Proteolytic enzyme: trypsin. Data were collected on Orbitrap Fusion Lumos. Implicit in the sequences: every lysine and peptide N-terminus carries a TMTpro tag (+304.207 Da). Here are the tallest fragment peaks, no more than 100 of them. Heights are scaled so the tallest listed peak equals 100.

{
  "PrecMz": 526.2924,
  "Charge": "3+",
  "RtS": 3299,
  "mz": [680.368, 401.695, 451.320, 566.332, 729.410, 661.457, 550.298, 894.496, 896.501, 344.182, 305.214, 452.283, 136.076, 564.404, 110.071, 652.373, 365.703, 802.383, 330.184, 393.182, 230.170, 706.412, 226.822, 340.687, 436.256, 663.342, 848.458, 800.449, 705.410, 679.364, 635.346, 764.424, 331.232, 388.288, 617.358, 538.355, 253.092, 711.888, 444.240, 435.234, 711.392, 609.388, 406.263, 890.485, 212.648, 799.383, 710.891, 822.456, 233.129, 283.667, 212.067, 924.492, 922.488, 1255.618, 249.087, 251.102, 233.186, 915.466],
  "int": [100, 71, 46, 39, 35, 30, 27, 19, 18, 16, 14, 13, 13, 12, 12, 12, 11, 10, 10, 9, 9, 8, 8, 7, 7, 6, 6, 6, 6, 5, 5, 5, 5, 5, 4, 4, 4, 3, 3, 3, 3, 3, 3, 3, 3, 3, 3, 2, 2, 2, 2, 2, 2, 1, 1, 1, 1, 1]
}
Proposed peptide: FNNPAYDK
How sure: 99%
Modified residues: only the fixed ones; Chemical formula: C60[13C]14H111N13[15N]4O20; Share of listed intensity explained: 38%; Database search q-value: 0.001; Observed mass: 1575.855 Da; Order not fixed by the main ion series: Y6-D7
Labelled peaks: immonium Y at 136.08 | intact tag at 305.21 | y1 at 451.32 | b1 at 452.28 | a3 at 652.37 | b3-NH3 at 663.34 | b3 at 680.37 | y3 at 729.41 | y4 at 800.45 | b5 at 848.46